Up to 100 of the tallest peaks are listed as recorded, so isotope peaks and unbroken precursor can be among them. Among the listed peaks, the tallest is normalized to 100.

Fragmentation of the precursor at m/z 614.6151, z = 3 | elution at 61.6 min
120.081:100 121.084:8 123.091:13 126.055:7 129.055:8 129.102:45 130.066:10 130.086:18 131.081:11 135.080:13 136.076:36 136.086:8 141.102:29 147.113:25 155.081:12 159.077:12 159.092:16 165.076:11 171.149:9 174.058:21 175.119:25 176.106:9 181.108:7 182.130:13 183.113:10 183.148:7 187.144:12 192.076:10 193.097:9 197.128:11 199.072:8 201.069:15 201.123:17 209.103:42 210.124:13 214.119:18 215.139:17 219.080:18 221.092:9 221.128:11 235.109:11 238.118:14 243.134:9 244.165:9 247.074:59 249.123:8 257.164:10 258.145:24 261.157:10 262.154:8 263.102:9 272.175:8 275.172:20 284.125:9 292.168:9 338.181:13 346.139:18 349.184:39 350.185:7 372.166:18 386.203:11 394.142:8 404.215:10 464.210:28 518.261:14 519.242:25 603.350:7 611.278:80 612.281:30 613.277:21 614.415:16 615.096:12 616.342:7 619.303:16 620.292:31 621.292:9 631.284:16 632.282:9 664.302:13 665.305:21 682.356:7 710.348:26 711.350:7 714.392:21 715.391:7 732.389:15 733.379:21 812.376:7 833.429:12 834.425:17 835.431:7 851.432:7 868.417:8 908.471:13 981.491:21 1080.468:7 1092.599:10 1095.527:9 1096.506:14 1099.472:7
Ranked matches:
  AHYTGTLDDGTVFDSSR - confident
Elemental formula: C78H116N22O30; Calculated monoisotopic mass: 1840.8228 Da; Backbone bonds with an ion: 10 of 16; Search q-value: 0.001
Peak annotations:
175.119	y(1)
262.154	y(2)
349.184	y(3)
464.210	y(4)
611.278	y(5)
710.348	y(6)
868.417	y(8)
209.103	b(2)
372.166	b(3)
631.284	b(6)
1080.468	y(10)-H2O
181.108	a(2)
258.145	int. GTV
120.081	imm(F)
136.076	imm(Y)
121.084	imm(F) iso1
350.185	y(3) iso1
612.281	y(5) iso1
632.282	b(6) iso1
711.350	y(6) iso1

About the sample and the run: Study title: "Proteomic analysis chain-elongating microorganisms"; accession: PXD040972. Recorded for this sample: organism: Clostridium kluyveri-dominated enrichment culture; material: cell pellet; medium: mineral medium. The protease here was trypsin. Fragment spectra were generated by HCD and measured on Q Exactive.